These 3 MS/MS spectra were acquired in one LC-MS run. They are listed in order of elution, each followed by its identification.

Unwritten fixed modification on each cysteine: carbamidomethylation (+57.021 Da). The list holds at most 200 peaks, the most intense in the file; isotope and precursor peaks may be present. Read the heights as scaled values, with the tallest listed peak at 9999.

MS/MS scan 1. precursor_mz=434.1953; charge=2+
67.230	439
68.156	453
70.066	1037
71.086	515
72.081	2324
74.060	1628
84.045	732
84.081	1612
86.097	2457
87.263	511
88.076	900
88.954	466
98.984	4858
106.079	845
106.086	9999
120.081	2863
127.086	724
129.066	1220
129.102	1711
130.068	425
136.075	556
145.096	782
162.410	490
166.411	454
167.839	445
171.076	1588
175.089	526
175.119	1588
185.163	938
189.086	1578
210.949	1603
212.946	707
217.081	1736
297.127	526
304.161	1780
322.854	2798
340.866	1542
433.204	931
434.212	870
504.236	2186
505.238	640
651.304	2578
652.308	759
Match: TDFAEER
How sure: good, 95%
Ion assignments:
a1	74.060
immonium E-H2O	84.045
immonium F	120.081
y1	175.119
a2	189.086
b2	217.081
y2	304.161
y4	504.236
y4 13C	505.238
y5	651.304
y5 13C	652.308

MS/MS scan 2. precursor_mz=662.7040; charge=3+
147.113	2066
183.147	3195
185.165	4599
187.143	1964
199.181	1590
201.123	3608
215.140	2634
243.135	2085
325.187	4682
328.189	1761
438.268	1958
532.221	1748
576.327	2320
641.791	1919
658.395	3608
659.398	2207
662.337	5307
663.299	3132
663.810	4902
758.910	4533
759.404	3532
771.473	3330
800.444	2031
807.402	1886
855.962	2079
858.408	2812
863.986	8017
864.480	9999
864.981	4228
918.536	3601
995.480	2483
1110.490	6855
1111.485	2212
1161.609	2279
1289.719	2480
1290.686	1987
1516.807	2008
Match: MKPINIQDQFLNQIRK
How sure: good, 90%
Ion assignments:
y1	147.113
internal PIN	325.187
internal PINI	438.268
y5	658.395
y5 13C	659.398
y12 2+	758.910
y6	771.473
y14 2+	863.986
y7	918.536
y9	1161.609
y10	1289.719
y12	1516.807

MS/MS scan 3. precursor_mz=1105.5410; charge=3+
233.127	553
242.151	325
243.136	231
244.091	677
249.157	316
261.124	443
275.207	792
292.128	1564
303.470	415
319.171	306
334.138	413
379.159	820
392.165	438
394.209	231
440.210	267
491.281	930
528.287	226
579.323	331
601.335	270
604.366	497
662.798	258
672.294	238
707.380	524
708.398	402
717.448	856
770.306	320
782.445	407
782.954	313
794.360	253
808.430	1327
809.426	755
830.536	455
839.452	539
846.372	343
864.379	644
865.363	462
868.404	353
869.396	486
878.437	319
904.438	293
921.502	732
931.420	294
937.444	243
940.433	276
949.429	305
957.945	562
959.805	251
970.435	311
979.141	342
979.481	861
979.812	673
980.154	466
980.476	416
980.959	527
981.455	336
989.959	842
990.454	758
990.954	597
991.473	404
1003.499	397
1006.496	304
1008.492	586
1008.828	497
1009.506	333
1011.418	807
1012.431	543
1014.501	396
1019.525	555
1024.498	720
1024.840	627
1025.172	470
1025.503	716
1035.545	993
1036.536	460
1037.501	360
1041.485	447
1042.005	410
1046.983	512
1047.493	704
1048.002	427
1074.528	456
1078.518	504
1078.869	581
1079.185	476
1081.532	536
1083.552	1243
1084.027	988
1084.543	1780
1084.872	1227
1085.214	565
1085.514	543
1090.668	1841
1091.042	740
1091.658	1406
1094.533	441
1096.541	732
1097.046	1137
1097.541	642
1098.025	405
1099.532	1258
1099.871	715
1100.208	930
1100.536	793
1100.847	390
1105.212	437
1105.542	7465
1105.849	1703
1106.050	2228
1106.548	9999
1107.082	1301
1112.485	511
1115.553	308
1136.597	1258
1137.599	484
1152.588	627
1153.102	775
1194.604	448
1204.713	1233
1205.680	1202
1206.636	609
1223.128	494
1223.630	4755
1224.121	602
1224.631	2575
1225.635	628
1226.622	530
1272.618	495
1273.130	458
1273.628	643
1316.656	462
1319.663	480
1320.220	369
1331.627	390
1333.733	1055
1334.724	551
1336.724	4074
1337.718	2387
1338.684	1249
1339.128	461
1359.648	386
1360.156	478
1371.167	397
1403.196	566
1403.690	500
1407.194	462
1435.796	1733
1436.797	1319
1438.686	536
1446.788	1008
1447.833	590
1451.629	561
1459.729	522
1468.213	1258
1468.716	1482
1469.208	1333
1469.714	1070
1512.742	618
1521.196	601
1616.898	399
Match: ENPVASHEM(+15.99)PLDDWNKVISTNLTGAFLGSR
How sure: firm, 99%
Ion assignments:
b2	244.091
y3	319.171
b4	440.210
internal WNKV	528.287
y5	579.323
y7	707.380
y15 2+	782.445
y8	808.430
y16 2+	839.452
b8-H2O	846.372
b8	864.379
y9	921.502
b16-H2O 2+	931.420
b17-H2O 2+	980.959
b17-H2O 2+ 13C	981.455
b17 2+	989.959
b17 2+ 13C	990.454
b17 2+ 13C2	990.954
b9	1011.418
y10	1035.545
b18-H2O 2+	1037.501
prec-H2O 3+	1099.532
prec-H2O 3+ 13C	1099.871
prec-H2O 3+ 13C2	1100.208
prec-H2O 3+ 13C3	1100.536
prec 3+	1105.542
y11	1136.597
y11 13C	1137.599
y21 2+	1152.588
y12	1223.630
y12 13C	1224.631
y12 13C2	1225.635
y13-NH3	1319.663
y13	1336.724
y13 13C	1337.718
b25-H2O 2+	1359.648
b25-H2O 2+ 13C	1360.156
y14	1435.796
y14 13C	1436.797
b13	1451.629

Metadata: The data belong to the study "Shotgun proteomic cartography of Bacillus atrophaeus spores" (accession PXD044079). The biological source of the sample is Bacillus atrophaeus ATCC 9372. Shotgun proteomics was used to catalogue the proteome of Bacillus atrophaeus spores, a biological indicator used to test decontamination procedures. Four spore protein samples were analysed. Recorded for this sample: strain: ATCC 9372; material: spores; extract: SDS-PAGE single band, trypsin digest. Proteolysis was carried out with trypsin. Acquired on Q Exactive HF.